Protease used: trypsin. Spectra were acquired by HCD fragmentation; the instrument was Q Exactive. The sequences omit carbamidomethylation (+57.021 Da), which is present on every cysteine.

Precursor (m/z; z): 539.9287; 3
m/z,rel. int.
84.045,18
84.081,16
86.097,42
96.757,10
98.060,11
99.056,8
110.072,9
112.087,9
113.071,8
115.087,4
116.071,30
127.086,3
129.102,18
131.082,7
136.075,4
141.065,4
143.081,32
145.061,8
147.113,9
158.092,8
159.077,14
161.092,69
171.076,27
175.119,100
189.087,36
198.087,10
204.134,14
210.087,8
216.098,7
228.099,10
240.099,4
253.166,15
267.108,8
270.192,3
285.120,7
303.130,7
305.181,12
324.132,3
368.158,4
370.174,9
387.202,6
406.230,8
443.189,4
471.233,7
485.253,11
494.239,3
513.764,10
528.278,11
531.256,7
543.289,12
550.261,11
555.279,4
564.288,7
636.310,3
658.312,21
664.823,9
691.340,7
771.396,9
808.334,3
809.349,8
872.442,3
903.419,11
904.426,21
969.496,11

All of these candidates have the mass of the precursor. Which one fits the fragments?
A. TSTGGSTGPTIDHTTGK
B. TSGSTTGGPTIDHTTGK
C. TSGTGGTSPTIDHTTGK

Candidate A.

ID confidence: very high
Peak assignments: a2 (161.092) | imm(L/I) (86.097) | b2 (189.087) | b2-H2O (171.076) | y6 (658.312) | y1-H2O (129.102) | imm(K-NH3) (84.081) | y2 (204.134) | y3 (305.181) | y5 (543.289) | y9 2+ (485.253) | y9 (969.496) | TGG-H2O internal (198.087) | y10 2+ (513.764) | y14 2+ (664.823) | y1 (147.113) | imm(H) (110.072) | y7 (771.396) | y4 (406.230) | TGG internal (216.098) | y11 2+ (564.288) | STGG internal (303.130) | y11-H2O 2+ (555.279) | y8 (872.442) | y13 2+ (636.310)